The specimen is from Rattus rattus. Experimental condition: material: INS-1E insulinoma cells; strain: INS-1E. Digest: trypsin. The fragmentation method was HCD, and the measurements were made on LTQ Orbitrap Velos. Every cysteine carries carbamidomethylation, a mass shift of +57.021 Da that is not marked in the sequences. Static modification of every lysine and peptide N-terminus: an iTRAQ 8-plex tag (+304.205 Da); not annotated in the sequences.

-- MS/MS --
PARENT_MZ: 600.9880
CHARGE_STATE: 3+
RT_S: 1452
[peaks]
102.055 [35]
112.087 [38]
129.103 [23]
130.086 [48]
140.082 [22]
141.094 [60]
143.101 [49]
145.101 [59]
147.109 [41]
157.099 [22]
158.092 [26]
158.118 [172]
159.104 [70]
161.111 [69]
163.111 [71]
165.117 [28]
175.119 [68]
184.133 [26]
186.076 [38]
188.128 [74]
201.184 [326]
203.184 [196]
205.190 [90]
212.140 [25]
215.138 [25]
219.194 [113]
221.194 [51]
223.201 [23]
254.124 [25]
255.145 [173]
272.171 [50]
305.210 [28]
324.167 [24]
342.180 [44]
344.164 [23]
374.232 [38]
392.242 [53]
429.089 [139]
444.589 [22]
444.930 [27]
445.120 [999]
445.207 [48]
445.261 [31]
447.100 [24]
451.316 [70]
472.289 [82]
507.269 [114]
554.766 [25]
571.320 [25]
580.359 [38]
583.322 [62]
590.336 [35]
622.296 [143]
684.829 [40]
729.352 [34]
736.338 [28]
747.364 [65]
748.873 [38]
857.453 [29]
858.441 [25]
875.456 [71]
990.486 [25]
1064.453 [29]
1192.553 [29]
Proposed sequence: SDDNRESLEK (probable)
PTMs: only the fixed ones; Chemical formula: C60[13C]14H125N21[15N]2O28; Monoisotopic mass: 1799.9475 Da
Fragment ions: b3 622.30 | b2 507.27 | y1 451.32 | b1 392.24 | y2 580.36 | Imm-R-17 112.09 | y7^2 590.34 | Imm-E 102.06 | b4 736.34 | whole tag 305.21 | b7^2 554.77